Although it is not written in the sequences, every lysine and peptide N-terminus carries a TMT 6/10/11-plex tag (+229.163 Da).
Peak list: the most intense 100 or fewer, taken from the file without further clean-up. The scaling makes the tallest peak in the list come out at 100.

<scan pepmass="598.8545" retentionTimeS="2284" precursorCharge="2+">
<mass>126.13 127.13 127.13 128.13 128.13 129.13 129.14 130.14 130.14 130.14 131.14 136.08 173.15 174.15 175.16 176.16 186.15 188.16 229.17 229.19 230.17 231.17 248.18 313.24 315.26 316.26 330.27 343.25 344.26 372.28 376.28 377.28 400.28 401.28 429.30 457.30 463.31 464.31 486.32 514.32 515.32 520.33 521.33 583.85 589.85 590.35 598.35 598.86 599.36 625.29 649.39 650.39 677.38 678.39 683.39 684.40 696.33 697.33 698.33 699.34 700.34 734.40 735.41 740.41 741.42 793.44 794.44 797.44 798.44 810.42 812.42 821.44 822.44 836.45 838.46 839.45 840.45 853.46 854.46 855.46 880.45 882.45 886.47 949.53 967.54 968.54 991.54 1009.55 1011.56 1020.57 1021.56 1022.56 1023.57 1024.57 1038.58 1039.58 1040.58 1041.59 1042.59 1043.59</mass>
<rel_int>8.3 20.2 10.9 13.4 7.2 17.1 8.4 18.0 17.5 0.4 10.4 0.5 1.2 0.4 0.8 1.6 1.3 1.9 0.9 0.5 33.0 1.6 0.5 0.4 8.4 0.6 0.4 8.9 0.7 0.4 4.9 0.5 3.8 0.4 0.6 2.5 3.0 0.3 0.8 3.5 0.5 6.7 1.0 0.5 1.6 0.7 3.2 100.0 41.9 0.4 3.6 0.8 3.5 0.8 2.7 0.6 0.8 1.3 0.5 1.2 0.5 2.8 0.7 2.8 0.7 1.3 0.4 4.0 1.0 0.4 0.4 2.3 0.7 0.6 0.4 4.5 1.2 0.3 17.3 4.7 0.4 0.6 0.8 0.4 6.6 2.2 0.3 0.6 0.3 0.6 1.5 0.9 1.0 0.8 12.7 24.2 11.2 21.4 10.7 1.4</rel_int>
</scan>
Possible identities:
* LGGGYGSK: firm, 99%
Calculated mass: 1195.6967 Da
Matched intensity: 77%
Bond coverage: 7 of 7
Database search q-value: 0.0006
Residues the ladder does not order: none
Interpreted peaks:
ion	m/z
y1	376.28
y2	463.31
y3	520.33
y4	683.39
y5	740.41
y6	797.44
y7	854.46
b1	343.25
b2	400.28
b3	457.30
b4	514.32
b5	677.38
b6	734.40
b7	821.44
y7-H2O	836.45
a1	315.26
a2	372.28
a3	429.30
a4	486.32
a5	649.39
a7	793.44
precursor-H2O 2+	589.85
precursor 2+	598.86
imm(Y)	136.08
tag ion	230.17
reporter ion	126.13
reporter ion	127.13
reporter ion	127.13
reporter ion	128.13
reporter ion	128.13
reporter ion	129.13
reporter ion	129.14
reporter ion	130.14
reporter ion	130.14
reporter ion	130.14
reporter ion	131.14
tag ion isotope	231.17
a1 isotope	316.26
b1 isotope	344.26
y1 isotope	377.28
b2 isotope	401.28
y2 isotope	464.31
b4 isotope	515.32
y3 isotope	521.33
precursor-H2O 2+ isotope	590.35
precursor 2+ isotope	599.36
a5 isotope	650.39
b5 isotope	678.39
y4 isotope	684.40
b6 isotope	735.41
y5 isotope	741.42
a7 isotope	794.44
y6 isotope	798.44
b7 isotope	822.44
y7 isotope	855.46

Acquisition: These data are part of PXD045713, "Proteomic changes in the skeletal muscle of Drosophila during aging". Taxon: Drosophila melanogaster. Experimental condition: run type: fraction series; strain: w1118; material: thorax (skeletal muscle), male; mixed conditions: age 1 week and 8 weeks; fraction: 3. Proteins were digested with trypsin. Tandem mass spectra were obtained on Orbitrap Fusion by means of HCD fragmentation.